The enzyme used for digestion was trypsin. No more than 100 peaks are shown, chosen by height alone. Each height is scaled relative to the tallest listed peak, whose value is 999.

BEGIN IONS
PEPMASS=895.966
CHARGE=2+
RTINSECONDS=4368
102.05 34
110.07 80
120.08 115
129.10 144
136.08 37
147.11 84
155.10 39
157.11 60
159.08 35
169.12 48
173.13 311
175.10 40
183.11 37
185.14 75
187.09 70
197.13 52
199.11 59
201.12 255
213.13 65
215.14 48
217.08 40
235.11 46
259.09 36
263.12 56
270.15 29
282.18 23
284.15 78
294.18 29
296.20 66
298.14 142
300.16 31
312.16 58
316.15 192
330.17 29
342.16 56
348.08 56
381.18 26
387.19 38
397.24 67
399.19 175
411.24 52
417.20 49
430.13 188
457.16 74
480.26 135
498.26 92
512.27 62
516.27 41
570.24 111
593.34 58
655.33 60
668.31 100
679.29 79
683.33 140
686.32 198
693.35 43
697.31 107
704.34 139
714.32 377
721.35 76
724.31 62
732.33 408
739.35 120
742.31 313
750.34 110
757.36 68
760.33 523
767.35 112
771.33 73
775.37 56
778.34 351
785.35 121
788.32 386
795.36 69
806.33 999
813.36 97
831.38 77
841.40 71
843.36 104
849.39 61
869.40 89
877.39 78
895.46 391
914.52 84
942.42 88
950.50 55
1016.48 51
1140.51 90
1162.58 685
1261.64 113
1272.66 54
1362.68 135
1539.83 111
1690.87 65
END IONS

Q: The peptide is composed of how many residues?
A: 15 residues long.

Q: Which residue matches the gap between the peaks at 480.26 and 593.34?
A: With a residue mass of 113.08, leucine or isoleucine (L/I) matches the gap of 113.08.

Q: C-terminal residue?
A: K (lysine).

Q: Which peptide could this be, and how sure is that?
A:
1. LSDITVPDEDLLWFK (0.99)

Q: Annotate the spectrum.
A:
  102.05 Imm-E
  120.08 Imm-F
  173.13 a2
  183.11 b2-18
  201.12 b2
  294.18 y2
  298.14 b3-18
  316.15 b3
  330.17 DIT internal
  417.20 SDIT internal
  457.16 PDED internal
  480.26 y3
  512.27 b5-18
  570.24 PDEDL internal
  593.34 y4
  683.33 PDEDLL internal
  950.50 y7
  1162.58 y9
  1261.64 y10
  1362.68 y11

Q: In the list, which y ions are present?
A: y2, y3, y4, y7, y9, y10 and y11.

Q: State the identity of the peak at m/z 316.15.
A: m/z 316.15 is assigned as b3, that is, the first 3 residues (LSD), charge 1+.

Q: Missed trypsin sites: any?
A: Zero missed sites.

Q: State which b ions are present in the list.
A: b2 and b3.